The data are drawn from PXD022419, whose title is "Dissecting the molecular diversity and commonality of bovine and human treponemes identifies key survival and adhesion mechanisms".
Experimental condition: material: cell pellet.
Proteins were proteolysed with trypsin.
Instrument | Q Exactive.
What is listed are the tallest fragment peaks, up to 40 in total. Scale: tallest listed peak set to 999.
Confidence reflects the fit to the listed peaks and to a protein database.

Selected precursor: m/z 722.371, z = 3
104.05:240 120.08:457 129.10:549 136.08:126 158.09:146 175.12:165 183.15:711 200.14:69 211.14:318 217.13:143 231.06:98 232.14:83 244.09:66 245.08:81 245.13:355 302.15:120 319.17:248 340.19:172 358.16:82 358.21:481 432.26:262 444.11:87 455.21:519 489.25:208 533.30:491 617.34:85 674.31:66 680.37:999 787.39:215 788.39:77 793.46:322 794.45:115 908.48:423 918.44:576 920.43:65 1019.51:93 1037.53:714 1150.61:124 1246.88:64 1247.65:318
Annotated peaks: y(1) +R 175.12; y(2) +G 232.14; y(3) +S 319.17; y(4) +I 432.26; y(5) +T 533.30; y(6) +F 680.37; y(7) +I 793.46; y(8) +D 908.48; y(9) +E 1037.53; y(10) +I 1150.61; y(11) +P 1247.65; b(2) +DD 231.06; b(6) 674.31; b(7) +L 787.39; b(8) +M 918.44; y(1)-NH3 158.09; y(3)-NH3 302.15; y(9)-H2O 1019.51; int. PI-CO 183.15; int. AK 200.14; int. PI 211.14; int. PF-CO 217.13; int. ED 245.08; int. PF 245.13; int. PIE 340.19; int. PFL 358.21; int. PIED 455.21; int. PFLM 489.25; M immonium 104.05; F immonium 120.08
Candidates, best first:
#1 DDAKPFLMPIEDIFTISGR | 0.95
Mods: none; Chemical formula: C98H153N23O30S; Monoisotopic mass: 2164.0874 Da; Bonds covered: 14 of 18; Neutral mass: 2164.091 Da